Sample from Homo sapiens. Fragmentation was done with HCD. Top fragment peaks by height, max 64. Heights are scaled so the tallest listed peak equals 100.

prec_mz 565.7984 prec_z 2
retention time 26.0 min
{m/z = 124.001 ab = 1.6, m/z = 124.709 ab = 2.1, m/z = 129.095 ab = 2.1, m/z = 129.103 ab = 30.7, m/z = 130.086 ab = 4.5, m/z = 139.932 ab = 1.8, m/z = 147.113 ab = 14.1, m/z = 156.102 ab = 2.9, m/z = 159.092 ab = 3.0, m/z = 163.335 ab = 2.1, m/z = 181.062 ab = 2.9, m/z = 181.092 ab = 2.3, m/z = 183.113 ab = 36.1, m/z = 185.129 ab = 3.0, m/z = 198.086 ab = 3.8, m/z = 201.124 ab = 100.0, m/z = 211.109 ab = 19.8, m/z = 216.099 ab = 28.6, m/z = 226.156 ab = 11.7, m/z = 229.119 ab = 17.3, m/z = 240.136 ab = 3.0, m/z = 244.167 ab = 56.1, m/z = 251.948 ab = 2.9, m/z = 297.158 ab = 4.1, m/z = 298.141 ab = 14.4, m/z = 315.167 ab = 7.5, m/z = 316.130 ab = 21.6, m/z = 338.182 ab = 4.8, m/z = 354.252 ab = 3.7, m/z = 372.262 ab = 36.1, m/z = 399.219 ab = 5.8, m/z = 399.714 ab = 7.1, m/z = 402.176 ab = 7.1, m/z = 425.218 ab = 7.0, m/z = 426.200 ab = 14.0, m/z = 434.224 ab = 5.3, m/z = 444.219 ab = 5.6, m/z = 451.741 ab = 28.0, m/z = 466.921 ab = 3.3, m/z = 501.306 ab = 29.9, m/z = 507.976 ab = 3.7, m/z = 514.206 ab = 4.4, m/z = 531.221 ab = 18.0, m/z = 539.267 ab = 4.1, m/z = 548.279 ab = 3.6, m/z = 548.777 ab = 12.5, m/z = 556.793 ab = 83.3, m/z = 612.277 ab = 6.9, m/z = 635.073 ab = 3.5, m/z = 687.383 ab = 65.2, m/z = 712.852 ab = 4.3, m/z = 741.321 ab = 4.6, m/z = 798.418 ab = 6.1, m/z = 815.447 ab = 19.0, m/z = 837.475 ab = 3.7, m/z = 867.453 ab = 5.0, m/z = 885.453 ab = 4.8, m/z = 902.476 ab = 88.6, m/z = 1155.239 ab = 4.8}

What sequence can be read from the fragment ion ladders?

The precursor's neutral mass is 1129.582 Da, given m/z 565.7984 and charge 2+.

y series, reading in from the C-terminus, initial value water plus a proton (19.018):
y1 147.113: +128.095 = K
y2 244.167: +97.054 = P
y3 372.262: +128.095 = K
y4 501.306: +129.044 = E
y5 687.383: +186.077 = W
y6 815.447: +128.064 = Q
y7 902.476: +87.029 = S
From: last y ion; to: whole peptide (MH+); difference: 228.11 = a gap that may be D + L/I, or E + V (this step gives no order)

Reading, N- to C-terminus: {228.11}SQWEKPK (unresolved stretches are given as masses).

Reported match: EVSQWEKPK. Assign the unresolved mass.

228.11: EV, 228.111 by calculation
Whole peptide: calculated 1129.577 Da, measured 1129.582.

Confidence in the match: 99%
Peak annotations: 147.113 (y1 +K) | 244.167 (y2 +P) | 372.262 (y3 +K) | 501.306 (y4 +E) | 687.383 (y5 +W) | 815.447 (y6 +Q) | 902.476 (y7 +S) | 451.741 (y7 2+) | 229.119 (b2 +EV) | 444.219 (b7 2+) | 129.103 (y1-H2O) | 130.086 (y1-NH3) | 226.156 (y2-H2O) | 354.252 (y3-H2O) | 798.418 (y6-NH3) | 399.219 (y6-H2O 2+) | 399.714 (y6-NH3 2+) | 885.453 (y7-NH3) | 211.109 (b2-H2O) | 298.141 (b3-H2O) | 426.200 (b4-H2O) | 612.277 (b5-H2O) | 741.321 (b6-H2O) | 201.124 (a2) | 556.793 (precursor-H2O 2+) | 216.099 (int SQ) | 297.158 (int VSQ-H2O) | 315.167 (int VSQ) | 316.130 (int WE) | 402.176 (int SQW) | 531.221 (int SQWE) | 159.092 (imm(W))